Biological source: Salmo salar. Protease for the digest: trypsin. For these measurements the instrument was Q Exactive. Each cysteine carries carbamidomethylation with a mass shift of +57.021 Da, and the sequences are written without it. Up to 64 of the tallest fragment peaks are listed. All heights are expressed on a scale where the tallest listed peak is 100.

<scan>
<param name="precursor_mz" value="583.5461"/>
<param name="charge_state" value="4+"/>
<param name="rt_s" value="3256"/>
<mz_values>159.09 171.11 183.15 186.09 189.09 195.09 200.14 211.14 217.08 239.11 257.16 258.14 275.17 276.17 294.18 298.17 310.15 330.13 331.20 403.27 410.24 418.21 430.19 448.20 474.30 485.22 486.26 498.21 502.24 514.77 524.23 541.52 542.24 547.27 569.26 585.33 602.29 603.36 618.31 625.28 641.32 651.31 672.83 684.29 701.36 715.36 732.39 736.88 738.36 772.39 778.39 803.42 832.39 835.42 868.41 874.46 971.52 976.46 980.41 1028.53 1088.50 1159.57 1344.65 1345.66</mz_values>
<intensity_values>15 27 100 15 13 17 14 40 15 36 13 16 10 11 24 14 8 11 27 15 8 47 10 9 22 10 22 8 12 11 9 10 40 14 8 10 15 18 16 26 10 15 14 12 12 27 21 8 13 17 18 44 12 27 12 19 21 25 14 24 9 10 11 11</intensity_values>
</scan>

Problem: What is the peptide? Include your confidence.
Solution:
#1 VAPLSEDFKGQMGPAAEEAKQK (0.99)

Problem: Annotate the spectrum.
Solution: 803.42 is y7 | 542.24 is int PLSED | 715.36 is y6-NH3 | 171.11 is b2 | 1028.53 is y10 | 486.26 is y9 2+ | 474.30 is y4 | 971.52 is y9 | 732.39 is y6 | 874.46 is y8 | 258.14 is y2-NH3 | 403.27 is y3 | 672.83 is y13 2+ | 298.17 is int PLS | 257.16 is y2-H2O | 514.77 is y10 2+ | 330.13 is int AEE | 1345.66 is y13 isotope | 1344.65 is y13 | 275.17 is y2 | 1159.57 is y11 | 585.33 is y5-H2O | 569.26 is int PAAEEA | 736.88 is y14 2+
Likely also present: THASSEAWVHFYPSK [z=3] - 239.11 is b2 | 310.15 is b3 | 331.20 is y3 | 684.29 is b7 | 778.39 is y6